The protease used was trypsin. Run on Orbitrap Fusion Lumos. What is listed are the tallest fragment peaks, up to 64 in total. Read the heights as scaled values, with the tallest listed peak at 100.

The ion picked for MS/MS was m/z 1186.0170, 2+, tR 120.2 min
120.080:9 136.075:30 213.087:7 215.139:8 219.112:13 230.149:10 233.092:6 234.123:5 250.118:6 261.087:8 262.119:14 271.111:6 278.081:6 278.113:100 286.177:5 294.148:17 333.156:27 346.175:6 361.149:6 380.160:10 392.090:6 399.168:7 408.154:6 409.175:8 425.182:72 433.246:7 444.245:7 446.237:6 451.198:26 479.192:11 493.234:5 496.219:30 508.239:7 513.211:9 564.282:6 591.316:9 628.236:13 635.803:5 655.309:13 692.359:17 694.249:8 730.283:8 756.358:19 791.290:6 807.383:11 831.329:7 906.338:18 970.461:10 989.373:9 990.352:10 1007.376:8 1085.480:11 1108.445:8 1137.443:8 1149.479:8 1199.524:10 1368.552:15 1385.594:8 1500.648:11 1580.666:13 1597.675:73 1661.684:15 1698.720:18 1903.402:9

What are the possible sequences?
YNFAITPDWNDYDTFVDM[Oxidation]K
Confidence in the match: high

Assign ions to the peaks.
294.15 y(2), 409.18 y(3), 508.24 y(4), 655.31 y(5), 756.36 y(6), 1149.48 y(9), 1661.68 y(13), 831.33 y(13)^2+, 278.11 b(2), 425.18 b(3), 496.22 b(4), 1500.65 b(12), 230.15 y(2)-64, 444.25 y(4)-64, 591.32 y(5)-64, 692.36 y(6)-64, 807.38 y(7)-64, 1085.48 y(9)-64, 1199.52 y(10)-64, 1385.59 y(11)-64, 261.09 b(2)-17, 408.15 b(3)-17, 479.19 b(4)-17, 1597.68 b(13)-18, 1698.72 b(14)-18, 250.12 a(2), 213.09 int(PD), 215.14 int(IT), 219.11 int(FA), 234.12 int(NF-28), 262.12 int(NF), 286.18 int(AIT), 333.16 int(NFA), 399.17 int(PDW), 433.25 int(FAIT), 446.24 int(NFAI), 513.21 int(PDWN), 628.24 int(PDWND), 120.08 imm(F), 136.08 imm(Y)

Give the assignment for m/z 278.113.
m/z 278.113, ion b(2), the first 2 residues (YN), charge 1+.

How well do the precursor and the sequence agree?
Theoretical m/z 1186.0148; mass error +1.8 ppm.